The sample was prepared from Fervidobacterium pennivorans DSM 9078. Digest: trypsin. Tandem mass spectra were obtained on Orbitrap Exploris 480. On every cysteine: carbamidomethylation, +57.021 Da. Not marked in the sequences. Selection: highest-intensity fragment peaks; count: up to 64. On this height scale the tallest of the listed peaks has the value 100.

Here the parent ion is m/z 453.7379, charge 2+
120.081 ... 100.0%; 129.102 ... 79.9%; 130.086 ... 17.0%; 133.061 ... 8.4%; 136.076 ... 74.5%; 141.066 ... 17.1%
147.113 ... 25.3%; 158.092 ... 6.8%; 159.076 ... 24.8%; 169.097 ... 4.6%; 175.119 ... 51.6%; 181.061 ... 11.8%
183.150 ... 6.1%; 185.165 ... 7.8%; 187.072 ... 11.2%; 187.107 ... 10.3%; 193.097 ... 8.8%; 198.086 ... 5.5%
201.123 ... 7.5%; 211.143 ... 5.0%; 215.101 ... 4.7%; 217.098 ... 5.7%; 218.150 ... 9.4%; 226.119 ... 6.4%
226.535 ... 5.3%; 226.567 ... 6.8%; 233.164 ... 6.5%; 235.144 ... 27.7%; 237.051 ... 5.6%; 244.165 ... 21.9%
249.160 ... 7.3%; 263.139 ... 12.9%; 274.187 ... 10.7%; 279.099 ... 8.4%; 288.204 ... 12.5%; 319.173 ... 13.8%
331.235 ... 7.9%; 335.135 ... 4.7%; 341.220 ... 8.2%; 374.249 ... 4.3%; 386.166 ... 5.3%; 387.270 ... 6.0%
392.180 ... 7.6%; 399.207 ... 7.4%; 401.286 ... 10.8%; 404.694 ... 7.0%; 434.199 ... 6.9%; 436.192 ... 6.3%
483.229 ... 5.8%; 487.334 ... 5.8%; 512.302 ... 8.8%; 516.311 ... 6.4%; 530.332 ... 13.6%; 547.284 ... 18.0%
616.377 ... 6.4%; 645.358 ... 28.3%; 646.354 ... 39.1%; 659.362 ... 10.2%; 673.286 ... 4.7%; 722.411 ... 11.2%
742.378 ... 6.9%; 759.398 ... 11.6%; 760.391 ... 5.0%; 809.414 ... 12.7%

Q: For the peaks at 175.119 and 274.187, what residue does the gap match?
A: The step is 99.068; valine (V) has residue mass 99.068 and matches it.

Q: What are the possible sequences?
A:
1. FNEEIVR, probability 99%

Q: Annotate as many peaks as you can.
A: [(120.081, "imm. F"), (158.092, "y1-NH3"), (175.119, "y1"), (274.187, "y2"), (387.270, "y3"), (516.311, "y4"), (645.358, "y5"), (742.378, "y6-NH3"), (759.398, "y6")]

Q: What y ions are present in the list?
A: y1, y2, y3, y4, y5 and y6.